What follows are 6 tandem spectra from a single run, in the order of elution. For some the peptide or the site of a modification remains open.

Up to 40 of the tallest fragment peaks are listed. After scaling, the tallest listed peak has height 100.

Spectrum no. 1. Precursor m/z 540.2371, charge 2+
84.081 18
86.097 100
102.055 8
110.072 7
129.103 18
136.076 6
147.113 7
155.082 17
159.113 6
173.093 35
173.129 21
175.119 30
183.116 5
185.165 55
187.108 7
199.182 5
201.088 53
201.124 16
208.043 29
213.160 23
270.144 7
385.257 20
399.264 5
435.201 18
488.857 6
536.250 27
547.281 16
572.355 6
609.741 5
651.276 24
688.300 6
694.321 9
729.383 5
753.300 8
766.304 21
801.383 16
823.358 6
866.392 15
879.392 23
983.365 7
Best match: AELDDTPM[Dioxidation]R
Reliability: 0.90
Molecular formula: C42H70N12O19S
Error: -0.4 ppm
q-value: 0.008
Protein: Splicing factor, proline- and glutamine-rich (SFPQ, P23246)
Position in protein: 350-358
Organism: Homo sapiens
Annotation: 86.097 [L/I immonium]; 102.055 [E immonium]; 173.093 [a2]; 175.119 [y1]; 201.088 [b2]; 435.201 [y3]; 536.250 [y4]; 651.276 [y5]; 766.304 [y6]; 879.392 [y7]

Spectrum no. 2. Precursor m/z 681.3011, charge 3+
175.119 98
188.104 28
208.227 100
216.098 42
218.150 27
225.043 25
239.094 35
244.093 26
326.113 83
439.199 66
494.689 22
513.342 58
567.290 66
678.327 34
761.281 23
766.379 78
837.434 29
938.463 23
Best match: NTDQATM[Oxidation]PDNTAAQKLC[Trioxidation]R
Reliability: 0.40
Annotation: 175.119 [y1]; 188.104 [a2]; 216.098 [b2]; 244.093 [int. DQ]; 326.113 [y2]; 439.199 [y3]; 567.290 [y4]; 678.327 [y5-NH3]; 761.281 [b7-NH3]; 766.379 [y6]; 837.434 [y7]; 938.463 [y8]

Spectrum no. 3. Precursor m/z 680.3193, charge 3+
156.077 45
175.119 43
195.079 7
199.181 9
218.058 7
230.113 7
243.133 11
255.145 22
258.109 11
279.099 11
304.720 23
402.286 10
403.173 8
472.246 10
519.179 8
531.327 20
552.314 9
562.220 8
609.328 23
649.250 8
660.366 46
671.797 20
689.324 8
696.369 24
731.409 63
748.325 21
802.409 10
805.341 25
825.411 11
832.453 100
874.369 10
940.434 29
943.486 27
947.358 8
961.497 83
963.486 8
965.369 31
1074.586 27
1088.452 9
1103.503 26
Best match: [Acetyl]-KM[Oxidation]EDSVGC[Carbamidomethyl]LETAEEVKR
Reliability: 0.90
Molecular formula: C82H139N23O33S2
Error: +0.7 ppm
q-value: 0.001
Protein: Myosin-9 (MYH9, P35579)
Position in protein: 1372-1388
Organism: Homo sapiens
Annotation: 175.119 [y1]; 218.058 [int. GC[Carbamidomethyl]]; 243.133 [int. LE]; 402.286 [y3]; 403.173 [b7^2]; 472.246 [y8-H2O^2]; 531.327 [y4]; 562.220 [b4]; 649.250 [b5]; 660.366 [y5]; 731.409 [y6]; 748.325 [b6]; 805.341 [b7]; 832.453 [y7]; 943.486 [y8-H2O]; 947.358 [b8-H2O]; 961.497 [y8]; 965.369 [b8]; 1074.586 [y9]

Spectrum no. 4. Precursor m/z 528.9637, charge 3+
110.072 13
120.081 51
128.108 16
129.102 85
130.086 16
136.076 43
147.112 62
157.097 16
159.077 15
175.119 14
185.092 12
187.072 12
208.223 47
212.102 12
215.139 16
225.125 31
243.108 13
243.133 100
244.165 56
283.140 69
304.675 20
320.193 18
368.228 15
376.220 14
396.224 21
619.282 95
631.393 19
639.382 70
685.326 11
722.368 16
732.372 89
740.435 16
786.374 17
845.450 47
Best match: [Acetyl]-QRYEILTPNAIPK
Reliability: 0.85
Molecular formula: C72H117N19O21
Error: +1.3 ppm
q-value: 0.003
Annotation: 129.102 [y1-H2O]; 130.086 [y1-NH3]; 136.076 [Y immonium]; 147.112 [y1]; 212.102 [int. PN]; 215.139 [int. LT]; 225.125 [int. EI-H2O]; 243.133 [int. EI]; 244.165 [y2]; 283.140 [int. PNA]; 320.193 [y6^2]; 396.224 [int. PNAI]; 619.282 [b4]; 639.382 [y6]; 732.372 [b5]; 740.435 [y7]; 845.450 [b6]

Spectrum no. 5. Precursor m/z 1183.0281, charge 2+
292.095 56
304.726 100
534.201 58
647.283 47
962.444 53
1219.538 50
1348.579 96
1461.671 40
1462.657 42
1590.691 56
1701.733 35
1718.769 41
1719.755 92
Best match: M[Dioxidation]QQNIQELEEQLEEEESAR
Reliability: 0.40
Annotation: 292.095 [b2]; 534.201 [b4]; 647.283 [b5]; 962.444 [y8]; 1219.538 [y10]; 1348.579 [y11]; 1461.671 [y12]; 1590.691 [y13]; 1701.733 [y14-NH3]; 1718.769 [y14]

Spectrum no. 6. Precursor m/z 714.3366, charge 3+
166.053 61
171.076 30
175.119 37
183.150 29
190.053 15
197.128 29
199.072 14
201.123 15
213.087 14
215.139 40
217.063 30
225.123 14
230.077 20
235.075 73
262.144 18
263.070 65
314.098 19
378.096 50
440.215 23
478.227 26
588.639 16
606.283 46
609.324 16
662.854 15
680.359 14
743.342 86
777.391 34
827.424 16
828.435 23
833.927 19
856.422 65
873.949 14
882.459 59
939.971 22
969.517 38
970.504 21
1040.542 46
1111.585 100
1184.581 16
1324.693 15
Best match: N[Deamidated]M[Oxidation]DPLNDNVAALLHQSTDR
Reliability: 0.99
Molecular formula: C87H141N27O34S
Error: +1.2 ppm
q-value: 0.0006
Protein: Myosin-14 (MYH14, Q7Z406)
Position in protein: 614-632
Organism: Homo sapiens
Annotation: 175.119 [y1]; 199.072 [b2-CH4SO]; 213.087 [int. DP]; 230.077 [int. ND]; 235.075 [a2]; 263.070 [b2]; 314.098 [b3-CH4SO]; 378.096 [b3]; 440.215 [int. DPLN]; 478.227 [y4]; 588.639 [y16^3]; 606.283 [y5]; 662.854 [y12^2]; 743.342 [y6]; 777.391 [y14^2]; 833.927 [y15^2]; 856.422 [y7]; 873.949 [y16-NH3^2]; 882.459 [y16^2]; 939.971 [y17^2]; 969.517 [y8]; 1040.542 [y9]; 1111.585 [y10]; 1324.693 [y12]

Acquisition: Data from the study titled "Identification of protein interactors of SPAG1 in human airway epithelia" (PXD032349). The sample was taken from Homo sapiens. Cleavage enzyme: trypsin. Instrument and fragmentation method: Q Exactive HF, HCD.